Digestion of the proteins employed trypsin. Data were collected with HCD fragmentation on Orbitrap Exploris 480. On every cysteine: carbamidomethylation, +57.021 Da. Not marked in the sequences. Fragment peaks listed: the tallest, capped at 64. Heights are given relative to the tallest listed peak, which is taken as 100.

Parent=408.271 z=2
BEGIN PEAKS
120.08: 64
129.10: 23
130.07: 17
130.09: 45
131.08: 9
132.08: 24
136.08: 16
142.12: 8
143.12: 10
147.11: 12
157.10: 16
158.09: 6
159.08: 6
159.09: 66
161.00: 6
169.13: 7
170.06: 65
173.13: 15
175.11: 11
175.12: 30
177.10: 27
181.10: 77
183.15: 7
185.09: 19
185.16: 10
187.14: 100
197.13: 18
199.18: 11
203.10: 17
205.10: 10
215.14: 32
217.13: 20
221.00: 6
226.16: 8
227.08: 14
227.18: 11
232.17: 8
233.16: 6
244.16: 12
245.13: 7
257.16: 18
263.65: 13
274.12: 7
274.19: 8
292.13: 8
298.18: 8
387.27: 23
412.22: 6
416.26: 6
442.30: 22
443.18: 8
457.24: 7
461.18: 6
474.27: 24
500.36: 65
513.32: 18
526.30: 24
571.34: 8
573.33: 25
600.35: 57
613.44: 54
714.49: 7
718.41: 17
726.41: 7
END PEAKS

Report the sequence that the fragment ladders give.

The precursor is at m/z 408.271, its charge is 2+, and its neutral mass is 814.527 Da.

y fragments, read from the C-terminus, starting with one water and one proton (19.018):
y1 175.12: +156.10 = R
y2 274.19: +99.07 = V
y3 387.27: +113.08 = L/I
y4 500.36: +113.09 = L/I
y5 613.44: +113.08 = L/I
y6 714.49: +101.05 = T
Remaining mass between the last y ion and MH+: 101.04 = T

So the match is TTILIVR, and its mass works out to 814.528 Da. Caveat: nothing in these steps tells L from I.

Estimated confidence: 0.95
What each peak is:
158.09  y(1)-NH3
175.11  a(2)
175.12  y(1)
185.09  b(2)-H2O
203.10  b(2)
257.16  y(2)-NH3
274.19  y(2)
298.18  b(3)-H2O
387.27  y(3)
500.36  y(4)
613.44  y(5)
714.49  y(6)